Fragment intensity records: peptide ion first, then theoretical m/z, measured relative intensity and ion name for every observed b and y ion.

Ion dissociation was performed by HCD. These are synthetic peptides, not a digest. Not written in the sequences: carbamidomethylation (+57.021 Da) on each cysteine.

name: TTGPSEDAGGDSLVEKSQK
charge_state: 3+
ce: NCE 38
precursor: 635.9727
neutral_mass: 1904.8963
peak_list:
  147.11: 291  # y1
  203.10: 416  # b2
  260.12: 15  # b3
  275.17: 127  # y2
  359.71: 105  # y6++
  362.20: 823  # y3
  416.25: 58  # y7++
  459.77: 177  # y8++
  490.30: 758  # y4
  517.28: 31  # y9++
  545.79: 61  # y10++
  574.30: 210  # y11++
  609.82: 243  # y12++
  619.34: 999  # y5
  667.33: 202  # y13++
  718.41: 984  # y6
  731.85: 128  # y14++
  775.37: 286  # y15++
  823.90: 138  # y16++
  831.49: 215  # y7
  852.41: 114  # y17++
  918.53: 381  # y8
  1033.55: 134  # y9
  1090.57: 186  # y10
  1147.60: 442  # y11
  1218.63: 171  # y12
  1333.66: 159  # y13
  1549.73: 33  # y15

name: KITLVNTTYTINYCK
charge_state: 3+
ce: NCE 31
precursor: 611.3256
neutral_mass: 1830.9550
peak_list:
  147.11: 97  # y1
  242.19: 51  # b2
  278.20: 14  # b5++
  307.14: 365  # y2
  335.22: 23  # b6++
  343.23: 66  # b3
  349.17: 14  # y5++
  385.74: 74  # b7++
  399.69: 22  # y6++
  456.32: 178  # b4
  470.21: 322  # y3
  481.23: 56  # y7++
  555.39: 398  # b5
  568.32: 18  # b10++
  584.25: 786  # y4
  669.43: 225  # b6
  697.33: 562  # y5
  770.48: 145  # b7
  798.38: 999  # y6
  871.52: 235  # b8
  961.44: 917  # y7
  1034.59: 63  # b9
  1062.49: 173  # y8
  1135.64: 55  # b10
  1163.54: 16  # y9

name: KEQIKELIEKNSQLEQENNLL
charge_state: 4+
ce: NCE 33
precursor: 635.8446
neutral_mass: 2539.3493
peak_list:
  132.10: 999  # y1
  245.19: 443  # y2
  258.14: 93  # b2
  378.72: 85  # b6++
  386.20: 84  # b3
  435.26: 137  # b7++
  491.80: 106  # b8++
  499.29: 236  # b4
  523.63: 74  # b13+++
  604.34: 356  # b15+++
  647.02: 234  # b16+++
  681.36: 182  # y17+++
  690.04: 257  # b17+++
  728.05: 202  # b18+++
  756.43: 100  # b6
  766.06: 119  # b19+++
  784.94: 247  # b13++
  841.48: 460  # b14++
  906.00: 396  # b15++
  970.03: 294  # b16++
  982.59: 130  # b8
  1034.55: 183  # b17++